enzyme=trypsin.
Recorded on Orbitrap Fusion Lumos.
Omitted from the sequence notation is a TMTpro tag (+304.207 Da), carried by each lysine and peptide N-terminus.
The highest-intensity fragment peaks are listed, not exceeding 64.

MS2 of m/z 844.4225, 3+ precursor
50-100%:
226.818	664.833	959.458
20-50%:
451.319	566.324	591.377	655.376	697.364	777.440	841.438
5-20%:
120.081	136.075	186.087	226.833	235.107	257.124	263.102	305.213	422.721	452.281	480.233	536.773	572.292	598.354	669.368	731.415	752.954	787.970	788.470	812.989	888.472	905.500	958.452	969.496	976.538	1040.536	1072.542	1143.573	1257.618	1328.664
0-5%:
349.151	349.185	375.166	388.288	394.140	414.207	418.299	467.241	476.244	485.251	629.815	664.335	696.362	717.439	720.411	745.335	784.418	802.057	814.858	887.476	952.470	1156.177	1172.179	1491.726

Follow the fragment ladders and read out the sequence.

The precursor's neutral mass is 2530.246 Da, given m/z 844.4225 and charge 3+.

The y ladder begins at 19.018 (water plus a proton) and is read from the C-terminus:
y1 451.319: +432.301 = K(+304.21)
y2 598.354: +147.035 = M(+15.99)
y3 655.376: +57.022 = G
y4 784.418: +129.042 = E
y5 841.438: +57.020 = G
y6 969.496: +128.058 = Q
y7 1040.536: +71.040 = A
What is left from the last y ion to MH+: 1490.72 = a gap (residues unknown)

The b series is read from the N-terminus and starts from a proton (1.007):
b1 452.281: +451.274 = F with the terminal +304.21
b2 566.324: +114.043 = N
b3 697.364: +131.040 = M
b5 959.458: +262.094 = a gap that may be D + F, or M + M (this step gives no order)
b6 1072.542: +113.084 = L/I
b7 1143.573: +71.031 = A
b8 1257.618: +114.045 = N
b9 1328.664: +71.046 = A
b10 1491.726: +163.062 = Y

Sequence with mass gaps: FNM<gap 262.094>LANAYAQGEGM[Oxidation]K. Leu and Ile weigh the same, so both are written L.

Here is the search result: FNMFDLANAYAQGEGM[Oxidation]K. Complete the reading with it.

262.094 Da is FD, whose residues add up to 262.095.
Calculated mass 2530.248 Da; observed 2530.246 Da.

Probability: 0.99
Peaks accounted for: 120.08: F immonium | 136.08: Y immonium | 186.09: int AN | 235.11: int AY | 257.12: int ANA | 263.10: int FD | 305.21: tag ion | 349.15: int NAY | 394.14: int MFD | 451.32: y1 | 452.28: b1 | 476.24: y6-H2O++ | 485.25: y6++ | 566.32: b2 | 591.38: y3-CH4SO | 598.35: y2 | 655.38: y3 | 669.37: a3 | 697.36: b3 | 777.44: y5-CH4SO | 784.42: y4 | 841.44: y5 | 905.50: y6-CH4SO | 952.47: y6-NH3 | 959.46: b5 | 969.50: y6 | 976.54: y7-CH4SO | 1040.54: y7 | 1072.54: b6 | 1143.57: b7 | 1257.62: b8 | 1328.66: b9 | 1491.73: b10